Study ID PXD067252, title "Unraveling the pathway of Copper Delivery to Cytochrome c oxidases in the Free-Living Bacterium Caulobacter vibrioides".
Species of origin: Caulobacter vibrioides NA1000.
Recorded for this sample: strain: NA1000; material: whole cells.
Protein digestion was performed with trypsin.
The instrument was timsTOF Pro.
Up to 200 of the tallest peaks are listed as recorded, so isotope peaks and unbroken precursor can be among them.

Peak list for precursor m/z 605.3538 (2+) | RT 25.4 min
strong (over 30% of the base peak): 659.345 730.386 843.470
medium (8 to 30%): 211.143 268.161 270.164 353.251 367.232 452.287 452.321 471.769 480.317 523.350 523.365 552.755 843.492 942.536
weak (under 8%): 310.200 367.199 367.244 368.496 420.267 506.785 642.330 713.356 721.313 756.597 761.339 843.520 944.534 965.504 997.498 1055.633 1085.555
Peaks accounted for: 659.345 (y6), 730.386 (y7 +A), 843.470 (y8 +L), 942.536 (y9 +V), 471.769 (y9^2), 1055.633 (y10 +L), 268.161 (b3 +GPL), 367.232 (b4 +V), 480.317 (b5 +L), 642.330 (y6-17), 713.356 (y7-17), 452.321 (a5), 211.143 (internal PL)
Proposed sequence: GPLVLAPSGDKR (high, 90%)
Modifications: none; Formula: C53H92N16O16; Mass error: +4.4 ppm; Explained intensity: 66%; Cleavages seen: 5 of 11; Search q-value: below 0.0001; Protein's organism: Caulobacter vibrioides; Order taken from the database: G1-P2, P7-R12